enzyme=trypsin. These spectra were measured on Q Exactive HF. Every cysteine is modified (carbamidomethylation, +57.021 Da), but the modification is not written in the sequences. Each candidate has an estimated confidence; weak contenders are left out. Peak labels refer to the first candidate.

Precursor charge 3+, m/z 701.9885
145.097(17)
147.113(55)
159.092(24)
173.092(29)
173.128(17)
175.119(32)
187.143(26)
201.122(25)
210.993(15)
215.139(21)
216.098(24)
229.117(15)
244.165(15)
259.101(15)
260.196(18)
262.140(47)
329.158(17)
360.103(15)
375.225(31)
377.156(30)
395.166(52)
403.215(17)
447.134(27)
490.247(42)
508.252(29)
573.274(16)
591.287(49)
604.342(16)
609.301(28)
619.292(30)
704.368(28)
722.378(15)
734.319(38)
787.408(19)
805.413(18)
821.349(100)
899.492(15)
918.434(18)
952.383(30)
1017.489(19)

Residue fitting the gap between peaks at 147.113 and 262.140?
Delta = 115.027; match: aspartate (D) (residue mass 115.027).

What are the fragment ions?
147.113 → y1 +K
262.140 → y2 +D
375.225 → y3 +I
619.292 → y5 +DE
734.319 → y6 +D
821.349 → y7 +S
952.383 → y8 +M
395.166 → b3 +EQH
508.252 → b4 +I
609.301 → b5 +T
722.378 → b6 +I
377.156 → b3-H2O
490.247 → b4-H2O
591.287 → b5-H2O
704.368 → b6-H2O
805.413 → b7-H2O
403.215 → b7-H2O²⁺
145.097 → int. TA-CO
173.092 → int. TA
187.143 → int. IT-CO
201.122 → int. ID-CO
215.139 → int. IT
216.098 → int. AGS
229.117 → int. ID
259.101 → int. GSN
360.103 → int. DDE
447.134 → int. SDDE

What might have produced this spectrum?
EQHITITAGSNMSDDEIDK (very strong, 99%)

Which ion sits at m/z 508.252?
The ion b4 accounts for m/z 508.252: the first 4 residues (EQHI), charge 1+.

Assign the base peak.
m/z 821.349 is labelled y7, which refers to the last 7 residues (SDDEIDK), charge 1+.

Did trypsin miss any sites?
No, none.